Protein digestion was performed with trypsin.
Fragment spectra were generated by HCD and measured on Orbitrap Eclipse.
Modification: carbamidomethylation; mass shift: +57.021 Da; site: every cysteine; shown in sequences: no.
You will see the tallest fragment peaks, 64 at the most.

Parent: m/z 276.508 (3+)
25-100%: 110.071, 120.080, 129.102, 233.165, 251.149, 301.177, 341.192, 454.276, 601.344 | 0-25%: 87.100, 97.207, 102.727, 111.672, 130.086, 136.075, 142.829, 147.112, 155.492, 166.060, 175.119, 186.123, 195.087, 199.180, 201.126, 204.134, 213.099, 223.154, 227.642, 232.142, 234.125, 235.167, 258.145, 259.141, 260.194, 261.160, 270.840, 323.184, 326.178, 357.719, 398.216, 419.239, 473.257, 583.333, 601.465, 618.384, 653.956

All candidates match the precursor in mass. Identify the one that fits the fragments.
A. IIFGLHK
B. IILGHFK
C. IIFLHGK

(C)
b and y ions that find a matching peak: 6 for A, 4 for B and 8 for C.

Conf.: secure, 99%
Fragment assignments:
mz,ion
110.071,immonium H
120.080,immonium F
129.102,y1-H2O
130.086,y1-NH3
147.112,y1
186.123,y2-H2O
195.087,internal-HG
199.180,a2
204.134,y2
223.154,internal-LH-CO
227.642,y4++
233.165,internal-IF-CO
251.149,internal-LH
261.160,internal-IF
301.177,y5++
323.184,y3-H2O
341.192,y3
357.719,y6++
398.216,internal-FLH
454.276,y4
601.344,y5